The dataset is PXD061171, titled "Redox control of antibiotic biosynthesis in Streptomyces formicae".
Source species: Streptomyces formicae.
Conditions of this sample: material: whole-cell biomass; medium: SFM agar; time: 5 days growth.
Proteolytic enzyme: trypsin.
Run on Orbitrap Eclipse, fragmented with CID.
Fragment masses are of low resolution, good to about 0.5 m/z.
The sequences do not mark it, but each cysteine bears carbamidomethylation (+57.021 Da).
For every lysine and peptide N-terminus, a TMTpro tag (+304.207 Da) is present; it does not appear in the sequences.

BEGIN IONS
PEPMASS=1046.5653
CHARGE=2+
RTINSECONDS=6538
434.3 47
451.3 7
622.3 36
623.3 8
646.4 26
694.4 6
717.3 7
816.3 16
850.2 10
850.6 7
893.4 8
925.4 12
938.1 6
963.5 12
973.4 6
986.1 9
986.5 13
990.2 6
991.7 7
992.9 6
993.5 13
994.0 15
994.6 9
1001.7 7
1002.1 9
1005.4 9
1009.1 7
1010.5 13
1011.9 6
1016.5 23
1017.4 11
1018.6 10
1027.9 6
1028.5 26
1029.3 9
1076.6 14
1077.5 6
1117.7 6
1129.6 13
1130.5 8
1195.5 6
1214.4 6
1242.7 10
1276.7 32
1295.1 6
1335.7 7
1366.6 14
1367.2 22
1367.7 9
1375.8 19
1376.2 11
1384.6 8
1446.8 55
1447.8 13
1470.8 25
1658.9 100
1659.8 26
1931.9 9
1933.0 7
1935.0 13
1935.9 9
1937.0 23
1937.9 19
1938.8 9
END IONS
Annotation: {"622.3": "y6", "850.6": "y8 +LD", "963.5": "y9 +I", "1076.6": "y10 +I", "1276.7": "y12 +AE", "1375.8": "y13 +V", "1446.8": "y14 +A", "1658.9": "y16 +PD", "434.3": "b1 +E", "646.4": "b3 +PD", "717.3": "b4 +A", "816.3": "b5 +V", "1016.5": "b7 +AE", "1129.6": "b8 +I", "1242.7": "b9 +I", "1470.8": "b11 +LD", "623.3": "y6 isotope", "1017.4": "b7 isotope", "1077.5": "y10 isotope", "1130.5": "b8 isotope", "1447.8": "y14 isotope", "1659.8": "y16 isotope"}
Shortlist:
1. EPDAVAEIILDAYAAAR [near certain]
Modifications: only the fixed ones; Molecular formula: C87[13C]7H151N21[15N]2O30; Monoisotopic mass: 2091.1173 Da; Protein match: Alpha/beta hydrolase fold (KY5_7104, A0A291QKM5); Species: Streptomyces formicae; Neutral mass: 2091.116 Da; Residues whose order the peaks leave open: P2-D3, A6-E7, L10-D11, A12-R17